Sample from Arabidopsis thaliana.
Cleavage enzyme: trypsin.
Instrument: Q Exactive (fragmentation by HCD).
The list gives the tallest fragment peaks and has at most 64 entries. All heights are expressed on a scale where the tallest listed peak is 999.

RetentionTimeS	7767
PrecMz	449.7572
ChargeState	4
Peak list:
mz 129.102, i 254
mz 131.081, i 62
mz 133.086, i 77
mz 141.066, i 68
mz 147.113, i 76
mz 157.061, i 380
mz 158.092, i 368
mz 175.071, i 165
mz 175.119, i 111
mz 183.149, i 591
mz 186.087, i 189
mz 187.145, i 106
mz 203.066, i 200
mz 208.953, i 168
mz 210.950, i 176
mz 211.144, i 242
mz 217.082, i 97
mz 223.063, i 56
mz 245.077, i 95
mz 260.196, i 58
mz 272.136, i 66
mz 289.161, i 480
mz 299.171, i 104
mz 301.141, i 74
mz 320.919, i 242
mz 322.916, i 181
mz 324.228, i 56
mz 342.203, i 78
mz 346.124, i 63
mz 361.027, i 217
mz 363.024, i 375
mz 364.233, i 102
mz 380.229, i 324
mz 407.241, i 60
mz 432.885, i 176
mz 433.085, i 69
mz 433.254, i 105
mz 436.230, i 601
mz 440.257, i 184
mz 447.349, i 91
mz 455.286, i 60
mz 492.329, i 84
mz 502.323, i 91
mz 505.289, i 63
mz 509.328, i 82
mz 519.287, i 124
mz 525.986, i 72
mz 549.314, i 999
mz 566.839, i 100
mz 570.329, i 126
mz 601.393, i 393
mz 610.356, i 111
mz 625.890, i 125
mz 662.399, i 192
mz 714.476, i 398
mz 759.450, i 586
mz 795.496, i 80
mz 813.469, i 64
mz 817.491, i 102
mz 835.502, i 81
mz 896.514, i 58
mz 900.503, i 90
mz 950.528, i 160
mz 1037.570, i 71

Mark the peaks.
mz,ion
175.119,y1
289.161,y3
436.230,y4
549.314,y5
662.399,y6
759.450,y7
380.229,y7^2+
896.514,y8
625.890,y11^2+
455.286,y12^3+
570.329,y15^3+
203.066,b2
900.503,b8
1037.570,b9
519.287,b9^2+
158.092,y1-NH3
272.136,y3-NH3
175.071,a2
183.149,int(PI-CO)
211.144,int(PI)
217.082,int(DE-CO)
245.077,int(DE)
324.228,int(PIL)
346.124,int(DET)
364.233,int(LLH)
492.329,int(KLLH)

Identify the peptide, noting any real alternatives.
SDETLKLLHPILFGGR
How sure: secure

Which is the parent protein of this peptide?
DEK domain-containing chromatin-associated protein 3 (DEK3, Q9SUA1), residues 366 to 381; it is shared, with other genes numbering 4.